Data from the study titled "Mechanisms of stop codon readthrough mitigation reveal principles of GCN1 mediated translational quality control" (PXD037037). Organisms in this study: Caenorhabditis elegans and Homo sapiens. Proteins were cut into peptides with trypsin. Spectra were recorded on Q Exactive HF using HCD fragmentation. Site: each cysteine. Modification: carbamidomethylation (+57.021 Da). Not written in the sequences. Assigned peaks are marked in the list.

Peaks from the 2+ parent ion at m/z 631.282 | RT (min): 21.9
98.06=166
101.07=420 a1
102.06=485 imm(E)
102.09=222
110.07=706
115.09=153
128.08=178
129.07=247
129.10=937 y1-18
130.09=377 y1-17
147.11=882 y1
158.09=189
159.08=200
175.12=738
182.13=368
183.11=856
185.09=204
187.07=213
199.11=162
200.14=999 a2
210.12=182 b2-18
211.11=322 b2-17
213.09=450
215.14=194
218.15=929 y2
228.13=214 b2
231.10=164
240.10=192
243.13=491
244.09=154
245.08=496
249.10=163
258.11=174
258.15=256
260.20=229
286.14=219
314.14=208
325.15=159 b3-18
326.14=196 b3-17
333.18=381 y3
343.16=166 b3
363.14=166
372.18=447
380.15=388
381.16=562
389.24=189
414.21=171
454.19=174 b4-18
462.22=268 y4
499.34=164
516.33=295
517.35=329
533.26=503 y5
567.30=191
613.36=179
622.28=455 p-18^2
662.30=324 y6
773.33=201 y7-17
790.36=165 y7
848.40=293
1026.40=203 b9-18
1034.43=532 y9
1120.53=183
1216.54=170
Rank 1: QVDEQEAEDAK
Match probability: 99%
Could also be: n/a
Modifications: none
Monoisotopic mass: 1260.5470 Da
From protein: Splicing factor YJU2 (yju-2, Q20124)
Neutral mass: 1260.549 Da
Order not fixed by the main ion series: Q1-V2